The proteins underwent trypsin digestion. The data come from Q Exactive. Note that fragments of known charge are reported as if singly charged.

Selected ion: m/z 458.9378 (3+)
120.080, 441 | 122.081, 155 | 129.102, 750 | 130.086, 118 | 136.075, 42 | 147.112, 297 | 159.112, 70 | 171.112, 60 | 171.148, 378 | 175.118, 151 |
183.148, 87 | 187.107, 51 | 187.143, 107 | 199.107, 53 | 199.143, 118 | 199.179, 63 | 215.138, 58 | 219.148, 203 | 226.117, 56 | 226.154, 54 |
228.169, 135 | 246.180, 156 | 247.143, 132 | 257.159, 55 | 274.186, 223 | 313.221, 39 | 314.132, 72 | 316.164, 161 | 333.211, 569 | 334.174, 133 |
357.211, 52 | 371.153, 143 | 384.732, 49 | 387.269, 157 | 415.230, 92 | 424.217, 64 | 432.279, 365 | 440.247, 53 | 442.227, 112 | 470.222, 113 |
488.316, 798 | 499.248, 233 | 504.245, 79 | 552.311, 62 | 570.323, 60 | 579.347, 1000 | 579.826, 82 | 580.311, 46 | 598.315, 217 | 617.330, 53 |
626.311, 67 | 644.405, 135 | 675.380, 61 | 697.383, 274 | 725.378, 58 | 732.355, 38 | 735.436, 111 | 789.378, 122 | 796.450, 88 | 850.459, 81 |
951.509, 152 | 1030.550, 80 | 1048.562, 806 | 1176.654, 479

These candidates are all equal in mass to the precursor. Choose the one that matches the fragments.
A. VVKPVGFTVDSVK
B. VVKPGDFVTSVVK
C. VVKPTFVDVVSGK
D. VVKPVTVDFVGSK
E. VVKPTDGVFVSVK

Select E (VVKPTDGVFVSVK). Ion types: b and y; matched: 7 for A, 8 for B, 6 for C, 5 for D and 13 for E.

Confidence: high
Assignments: 147.11: y1, 246.18: y2, 333.21: y3, 432.28: y4, 579.35: y5, 735.44: y7, 850.46: y8, 951.51: y9, 1048.56: y10, 1176.65: y11, 199.14: b2, 697.38: b7, 796.45: b8, 129.10: y1-18, 130.09: y1-17, 228.17: y2-18, 1030.55: y10-18, 579.83: y11-18(2+), 171.15: a2, 159.11: int VS-28, 171.11: int PT-28, 187.11: int VS, 199.11: int PT, 219.15: int VF-28, 226.15: int KP, 247.14: int VF, 314.13: int PTD, 316.16: int FVS-18, 334.17: int FVS, 371.15: int PTDG, 442.23: int KPTD, 470.22: int PTDGV, 120.08: F immonium